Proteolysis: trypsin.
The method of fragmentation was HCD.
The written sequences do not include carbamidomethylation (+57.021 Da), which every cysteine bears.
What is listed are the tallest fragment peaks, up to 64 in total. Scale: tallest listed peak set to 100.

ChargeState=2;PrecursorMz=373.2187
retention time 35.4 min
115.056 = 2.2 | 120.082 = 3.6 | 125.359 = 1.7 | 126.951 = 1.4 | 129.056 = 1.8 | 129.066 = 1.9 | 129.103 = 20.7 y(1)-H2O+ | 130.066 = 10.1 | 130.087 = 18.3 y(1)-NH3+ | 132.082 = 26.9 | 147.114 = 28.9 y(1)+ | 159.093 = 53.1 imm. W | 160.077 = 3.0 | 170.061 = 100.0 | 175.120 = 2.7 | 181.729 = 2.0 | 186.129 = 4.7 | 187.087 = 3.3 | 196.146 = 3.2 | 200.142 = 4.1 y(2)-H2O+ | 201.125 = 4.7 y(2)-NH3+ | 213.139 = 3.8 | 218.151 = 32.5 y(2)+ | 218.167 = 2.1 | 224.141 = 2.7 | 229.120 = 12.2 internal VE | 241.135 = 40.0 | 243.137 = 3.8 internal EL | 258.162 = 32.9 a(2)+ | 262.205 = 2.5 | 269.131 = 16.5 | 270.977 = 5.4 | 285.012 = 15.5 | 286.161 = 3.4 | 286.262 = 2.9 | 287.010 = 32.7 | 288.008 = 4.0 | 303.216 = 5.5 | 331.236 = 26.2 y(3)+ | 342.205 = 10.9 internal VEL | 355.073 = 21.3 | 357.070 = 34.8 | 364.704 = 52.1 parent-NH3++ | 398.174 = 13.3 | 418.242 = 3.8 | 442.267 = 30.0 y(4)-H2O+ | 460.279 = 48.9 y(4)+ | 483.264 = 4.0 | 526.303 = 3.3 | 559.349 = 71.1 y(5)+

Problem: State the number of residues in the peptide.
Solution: 6 residues.

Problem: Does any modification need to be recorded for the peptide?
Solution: None.

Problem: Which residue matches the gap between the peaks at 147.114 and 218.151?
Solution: The peaks are 71.037 apart, matching alanine (A) with residue mass 71.037.

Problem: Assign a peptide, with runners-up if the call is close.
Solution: WVELAK, probability 0.99